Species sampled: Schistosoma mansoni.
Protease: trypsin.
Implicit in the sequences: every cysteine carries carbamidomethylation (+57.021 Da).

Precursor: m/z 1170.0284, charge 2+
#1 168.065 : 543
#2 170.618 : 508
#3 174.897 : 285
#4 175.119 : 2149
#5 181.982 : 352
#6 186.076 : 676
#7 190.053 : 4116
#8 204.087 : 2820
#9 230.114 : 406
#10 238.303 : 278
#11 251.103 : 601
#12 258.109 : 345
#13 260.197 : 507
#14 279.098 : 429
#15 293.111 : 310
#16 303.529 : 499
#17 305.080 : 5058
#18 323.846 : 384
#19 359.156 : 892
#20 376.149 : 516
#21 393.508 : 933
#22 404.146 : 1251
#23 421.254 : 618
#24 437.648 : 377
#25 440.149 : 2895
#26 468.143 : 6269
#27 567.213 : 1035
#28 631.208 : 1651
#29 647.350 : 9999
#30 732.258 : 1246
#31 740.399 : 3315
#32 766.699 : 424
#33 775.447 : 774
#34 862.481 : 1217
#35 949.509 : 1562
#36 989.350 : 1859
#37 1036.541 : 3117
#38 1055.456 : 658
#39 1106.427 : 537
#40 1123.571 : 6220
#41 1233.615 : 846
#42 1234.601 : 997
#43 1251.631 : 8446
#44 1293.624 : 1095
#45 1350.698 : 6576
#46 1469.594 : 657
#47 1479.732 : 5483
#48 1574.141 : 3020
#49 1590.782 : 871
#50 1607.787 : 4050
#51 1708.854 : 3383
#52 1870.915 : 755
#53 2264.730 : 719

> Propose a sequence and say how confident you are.
[+42.0106]-M[+15.9949]DYYTQEVQSSSSKPEFVR (confidence 99%)

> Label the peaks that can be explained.
647.350 y5 | 1251.631 y11 | 1350.698 y12 | 468.143 b3 | 1123.571 y10 | 1479.732 y13 | 305.080 b2 | 190.053 b1 | 1607.787 y14 | 1708.854 y15 | 1036.541 y9 | 440.149 a3 | 175.119 y1 | 989.350 b7 | 631.208 b4 | 949.509 y8 | 404.146 b3-CH4SO | 732.258 b5 | 862.481 y7 | 1234.601 y11-NH3 | 359.156 internal-TQE | 1590.782 y14-NH3 | 1233.615 y11-H2O | 775.447 y6 | 421.254 y3 | 251.103 internal-DY-CO | 279.098 internal-DY | 230.114 internal-TQ | 258.109 internal-QE

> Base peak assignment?
m/z 647.350 is y5: the last 5 residues (PEFVR), charge 1+.

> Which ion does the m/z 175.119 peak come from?
Identity of m/z 175.119: y1 - the last residue (R), charge 1+.

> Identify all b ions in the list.
b1, b2, b3, b4, b5 and b7.

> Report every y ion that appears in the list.
y1, y3, y5, y6, y7, y8, y9, y10, y11, y12, y13, y14 and y15.